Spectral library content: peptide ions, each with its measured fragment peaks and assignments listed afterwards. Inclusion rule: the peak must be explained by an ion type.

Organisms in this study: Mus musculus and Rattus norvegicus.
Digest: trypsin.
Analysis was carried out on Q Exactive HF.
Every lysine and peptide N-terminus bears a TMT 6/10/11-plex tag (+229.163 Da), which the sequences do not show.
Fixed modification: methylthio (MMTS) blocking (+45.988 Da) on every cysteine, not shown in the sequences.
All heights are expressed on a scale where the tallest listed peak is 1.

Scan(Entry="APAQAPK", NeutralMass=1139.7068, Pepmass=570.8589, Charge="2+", mass_to_charge=[141.1013, 169.0959, 200.1016, 230.1687, 273.2107, 297.1534, 301.2052, 376.2743, 420.7585, 441.2987, 469.2943, 473.3261, 544.3624, 562.3466, 597.3533, 640.3943, 655.3928, 668.3901, 743.4564, 840.5091], abundance=[0.043, 0.095, 0.024, 1.000, 0.283, 0.156, 0.566, 0.139, 0.040, 0.043, 0.040, 0.527, 0.100, 0.025, 0.145, 0.026, 0.035, 0.107, 0.030, 0.413], annotation=["internal PA-CO", "internal PA", "internal AQ", "whole tag", "a1", "internal PAQ", "b1", "y1", "y6(2+)", "a3", "b3", "y2", "y3", "precursor-NH3(2+)", "b4", "a5", "y4-NH3", "b5", "y5", "y6"])
Certainty: 99%

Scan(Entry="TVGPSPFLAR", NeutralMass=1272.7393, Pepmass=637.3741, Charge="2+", mass_to_charge=[112.0863, 120.0802, 158.0914, 175.1180, 230.1688, 303.2204, 331.2157, 402.2891, 430.2831, 487.3052, 628.3676, 643.3940, 653.3766, 671.3909, 844.4694, 915.5056, 943.5294, 1099.6182], abundance=[0.040, 0.153, 0.102, 0.491, 1.000, 0.102, 0.335, 0.042, 0.239, 0.193, 0.070, 0.075, 0.076, 0.154, 0.139, 0.090, 0.158, 0.043], annotation=["immonium R-NH3", "immonium F", "y1-NH3", "y1", "whole tag", "a1", "b1", "a2", "b2", "b3", "precursor-H2O(2+)", "a5", "b5-H2O", "b5", "y8", "b7", "y9", "b9"])
Certainty: 99%

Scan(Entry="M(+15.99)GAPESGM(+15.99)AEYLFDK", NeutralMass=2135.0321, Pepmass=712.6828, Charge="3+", mass_to_charge=[120.0803, 136.0750, 199.1066, 201.0860, 205.0631, 227.1013, 230.1688, 370.2260, 376.2734, 434.2251, 441.2632, 477.2668, 491.2991, 505.2611, 638.3674, 731.3565, 751.4512, 754.3900, 811.4091, 818.3870, 857.3979, 875.4088, 914.5139, 1022.4453, 1114.5906, 1222.5190], abundance=[0.149, 0.420, 0.073, 0.082, 0.069, 0.138, 1.000, 0.154, 0.678, 0.157, 0.329, 0.126, 0.460, 0.823, 0.800, 0.226, 0.332, 0.057, 0.117, 0.105, 0.079, 0.340, 0.223, 0.096, 0.071, 0.114], annotation=["immonium F", "immonium Y", "internal PE-CO", "internal AE", "internal GM(+15.99)", "internal PE", "whole tag", "b2-CH4SO", "y1", "b2", "b3-CH4SO", "a3", "y2", "b3", "y3", "b5", "y4", "b6-CH4SO", "b7-CH4SO", "b6", "b7-H2O", "b7", "y5", "b8", "y7", "b10"])
Certainty: 99%

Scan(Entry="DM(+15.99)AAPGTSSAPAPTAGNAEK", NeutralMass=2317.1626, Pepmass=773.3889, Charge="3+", mass_to_charge=[141.1016, 155.0805, 169.0961, 230.1688, 238.1164, 256.1270, 317.1998, 345.1949, 376.2736, 428.2321, 487.3050, 492.2296, 499.2681, 505.3157, 508.7790, 535.2723, 563.2653, 570.3060, 576.3526, 592.8267, 606.3084, 634.3035, 690.3923, 747.4170, 788.3769, 818.4548, 889.4227, 919.4979, 1016.5500, 1045.4855, 1063.4835, 1070.5264, 1116.5125, 1134.5219, 1184.6417], abundance=[0.173, 0.116, 0.129, 0.542, 0.039, 0.097, 0.150, 0.228, 0.240, 0.127, 0.041, 0.147, 0.250, 0.193, 0.454, 0.111, 0.216, 0.296, 0.122, 0.104, 0.147, 1.000, 0.044, 0.270, 0.044, 0.168, 0.039, 0.132, 0.399, 0.039, 0.045, 0.054, 0.049, 0.202, 0.390], annotation=["internal AP-CO", "internal PG", "internal AP", "whole tag", "internal PGT-H2O", "internal PGT", "a1", "b1", "y1", "b2-CH4SO", "y2-H2O", "b2", "b3-CH4SO", "y2", "y8(2+)", "a3", "b3", "b4-CH4SO", "y3", "y10(2+)", "a4", "b4", "y4", "y5", "b6", "y6", "b7", "y7", "y8", "b9-H2O", "b9", "b10-CH4SO", "b10-H2O", "b10", "y10"])
Certainty: 99%